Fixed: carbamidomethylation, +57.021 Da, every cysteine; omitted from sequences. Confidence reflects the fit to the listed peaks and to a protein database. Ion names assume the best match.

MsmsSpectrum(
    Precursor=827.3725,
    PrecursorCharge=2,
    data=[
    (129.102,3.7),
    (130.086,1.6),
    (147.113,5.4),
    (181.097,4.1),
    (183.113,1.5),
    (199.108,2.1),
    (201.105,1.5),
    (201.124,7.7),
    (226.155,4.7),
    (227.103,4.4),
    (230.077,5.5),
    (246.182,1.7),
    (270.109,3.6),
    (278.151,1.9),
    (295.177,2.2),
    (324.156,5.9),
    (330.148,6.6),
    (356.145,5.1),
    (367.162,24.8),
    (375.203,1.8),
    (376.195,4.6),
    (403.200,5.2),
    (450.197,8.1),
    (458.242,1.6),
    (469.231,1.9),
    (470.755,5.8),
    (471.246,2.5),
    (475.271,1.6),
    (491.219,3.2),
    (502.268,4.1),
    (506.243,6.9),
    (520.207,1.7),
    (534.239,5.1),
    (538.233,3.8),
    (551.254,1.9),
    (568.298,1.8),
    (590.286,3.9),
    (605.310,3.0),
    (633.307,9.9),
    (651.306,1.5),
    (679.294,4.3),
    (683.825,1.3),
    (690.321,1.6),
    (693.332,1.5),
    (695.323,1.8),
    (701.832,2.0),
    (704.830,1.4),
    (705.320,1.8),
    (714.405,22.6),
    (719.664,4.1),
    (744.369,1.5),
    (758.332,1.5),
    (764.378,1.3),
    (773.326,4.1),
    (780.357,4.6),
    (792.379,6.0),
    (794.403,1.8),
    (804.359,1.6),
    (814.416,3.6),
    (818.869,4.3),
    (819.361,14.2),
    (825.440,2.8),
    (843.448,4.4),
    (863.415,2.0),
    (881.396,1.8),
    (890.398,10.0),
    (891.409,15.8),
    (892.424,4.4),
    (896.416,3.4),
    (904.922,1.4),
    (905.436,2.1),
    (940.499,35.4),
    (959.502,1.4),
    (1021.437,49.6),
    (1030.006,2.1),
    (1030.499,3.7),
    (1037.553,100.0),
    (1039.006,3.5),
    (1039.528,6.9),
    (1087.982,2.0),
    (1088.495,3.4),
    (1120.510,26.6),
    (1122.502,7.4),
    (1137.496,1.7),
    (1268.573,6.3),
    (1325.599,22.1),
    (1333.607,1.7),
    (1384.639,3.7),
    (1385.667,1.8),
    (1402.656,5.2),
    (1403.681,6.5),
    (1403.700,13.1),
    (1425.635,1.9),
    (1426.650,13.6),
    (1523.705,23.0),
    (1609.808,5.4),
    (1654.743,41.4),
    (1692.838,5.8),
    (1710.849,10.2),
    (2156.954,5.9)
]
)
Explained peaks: y_3 at 376.195; y_4 at 491.219; y_5 at 590.286; y_6 at 705.320; y_7 at 819.361; y_8 at 890.398; y_9 at 1021.437; y_10 at 1120.510; y_13 at 1425.635; b_3 at 330.148; b_5 at 534.239; b_6 at 633.307; a_2 at 201.105; a_5 at 506.243; a_6 at 605.310
Ranking:
1. MPTGFVMANDVDNSR (prob. 99%)
Calculated mass: 1652.7287 Da
Mass error: +1.1 ppm
Share of listed intensity explained: 21%
Bonds covered: 10 of 14
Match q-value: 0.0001
Observed mass: 1652.730 Da

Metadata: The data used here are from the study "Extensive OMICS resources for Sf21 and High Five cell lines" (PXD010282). Organisms in this study: Spodoptera frugiperda and Trichoplusia ni. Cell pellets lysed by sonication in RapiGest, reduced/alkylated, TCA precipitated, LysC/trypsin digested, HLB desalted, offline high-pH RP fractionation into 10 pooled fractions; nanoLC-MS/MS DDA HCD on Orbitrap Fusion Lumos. The sample: strain: High Five; material: cells; extract: tryptic peptides, high pH reversed-phase prefractionated; method: MaxQuant Andromeda peak list, HCD FTMS. The protease used was trypsin. Multiply charged fragments may be listed at their singly charged m/z, since the data were charge-deconvoluted.